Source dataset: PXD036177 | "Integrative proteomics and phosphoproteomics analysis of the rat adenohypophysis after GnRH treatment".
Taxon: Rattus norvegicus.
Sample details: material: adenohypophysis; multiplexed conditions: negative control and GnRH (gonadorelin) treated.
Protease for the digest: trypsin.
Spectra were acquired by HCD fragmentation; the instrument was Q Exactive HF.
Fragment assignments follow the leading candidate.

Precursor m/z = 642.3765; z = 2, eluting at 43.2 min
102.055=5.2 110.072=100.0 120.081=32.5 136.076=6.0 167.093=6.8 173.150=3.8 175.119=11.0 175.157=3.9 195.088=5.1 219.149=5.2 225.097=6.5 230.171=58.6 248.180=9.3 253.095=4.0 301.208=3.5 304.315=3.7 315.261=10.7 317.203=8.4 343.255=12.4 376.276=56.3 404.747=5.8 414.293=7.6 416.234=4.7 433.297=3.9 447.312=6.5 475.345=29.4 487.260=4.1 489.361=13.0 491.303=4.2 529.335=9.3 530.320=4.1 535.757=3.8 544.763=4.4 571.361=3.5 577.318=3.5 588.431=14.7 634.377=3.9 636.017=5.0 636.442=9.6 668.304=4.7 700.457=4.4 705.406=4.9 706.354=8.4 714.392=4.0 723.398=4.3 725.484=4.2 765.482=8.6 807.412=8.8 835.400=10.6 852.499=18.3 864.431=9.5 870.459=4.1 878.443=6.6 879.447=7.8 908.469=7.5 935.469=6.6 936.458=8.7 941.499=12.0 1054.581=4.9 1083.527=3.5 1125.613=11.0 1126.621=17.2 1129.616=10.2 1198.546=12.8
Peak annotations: whole tag 230.171, y1 376.276, Imm-F 120.081, b1 343.255, y6 941.499, a1 315.261, b2 414.293, b6 908.469, y4 723.398, y2 491.303, y5 870.459
Best hit: [+229.1629]-IAFTMDK[+229.1629], probability 95%
PTMs: a TMT 6/10/11-plex tag on the N-terminus and a TMT 6/10/11-plex tag on K7 | Calculated monoisotopic mass: 1282.7361 Da | Error: +1.8 ppm | Cleavages seen: 5 of 6 | Precursor neutral mass: 1282.738 Da | Specificity: one end was not made by the enzyme | Residues whose order the peaks leave open: T4-M5